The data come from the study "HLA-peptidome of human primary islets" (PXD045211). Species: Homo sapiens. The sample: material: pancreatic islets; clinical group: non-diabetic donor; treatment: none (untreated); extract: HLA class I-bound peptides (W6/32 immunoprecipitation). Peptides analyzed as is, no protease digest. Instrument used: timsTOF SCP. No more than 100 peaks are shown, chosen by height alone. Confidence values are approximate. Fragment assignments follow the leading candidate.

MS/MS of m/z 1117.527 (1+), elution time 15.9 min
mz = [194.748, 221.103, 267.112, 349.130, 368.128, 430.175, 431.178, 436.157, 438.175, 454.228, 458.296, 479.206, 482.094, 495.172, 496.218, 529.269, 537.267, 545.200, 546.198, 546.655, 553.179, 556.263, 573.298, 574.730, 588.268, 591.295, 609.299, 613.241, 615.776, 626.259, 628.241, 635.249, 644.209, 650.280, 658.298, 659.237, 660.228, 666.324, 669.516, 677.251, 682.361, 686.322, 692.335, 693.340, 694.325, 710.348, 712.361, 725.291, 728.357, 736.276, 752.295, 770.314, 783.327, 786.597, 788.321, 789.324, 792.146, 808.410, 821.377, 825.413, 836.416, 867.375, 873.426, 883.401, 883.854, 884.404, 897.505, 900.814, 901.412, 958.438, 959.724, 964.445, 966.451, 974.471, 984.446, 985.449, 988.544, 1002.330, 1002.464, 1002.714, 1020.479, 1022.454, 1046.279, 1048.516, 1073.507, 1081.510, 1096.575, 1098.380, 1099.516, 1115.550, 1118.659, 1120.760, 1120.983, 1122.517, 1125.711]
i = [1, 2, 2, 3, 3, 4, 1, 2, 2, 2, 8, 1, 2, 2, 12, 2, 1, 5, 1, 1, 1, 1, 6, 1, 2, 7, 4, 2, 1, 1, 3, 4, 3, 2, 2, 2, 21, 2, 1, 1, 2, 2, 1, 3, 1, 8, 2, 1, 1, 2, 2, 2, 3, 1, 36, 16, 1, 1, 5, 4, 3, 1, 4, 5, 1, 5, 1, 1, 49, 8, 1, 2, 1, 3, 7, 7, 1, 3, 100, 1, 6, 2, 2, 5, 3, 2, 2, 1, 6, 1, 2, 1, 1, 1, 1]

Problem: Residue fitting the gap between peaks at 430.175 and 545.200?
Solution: Observed difference: 115.025. Matching residue: aspartate (D). Residue mass: 115.027.

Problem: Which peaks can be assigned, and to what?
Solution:
458.296 → y4
825.413 → y7 +HDD
430.175 → b3 +YEH
545.200 → b4 +D
660.228 → b5 +D
788.321 → b6 +K
901.412 → b7 +L
1002.464 → b8 +T
770.314 → b6-H2O
883.401 → b7-H2O
984.446 → b8-H2O
985.449 → b8-NH3
974.471 → a8
1099.516 → parent-H2O
267.112 → int(EH)
496.218 → int(HDDK)
431.178 → b3 isotope
546.198 → b4 isotope
789.324 → b6 isotope
884.404 → b7-H2O isotope

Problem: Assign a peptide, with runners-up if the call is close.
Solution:
#1 YEHDDKLTP (0.99)

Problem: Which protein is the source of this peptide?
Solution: Radixin (RDX, P35241), residues 228 to 236.

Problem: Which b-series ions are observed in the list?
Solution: b3, b4, b5, b6, b7 and b8.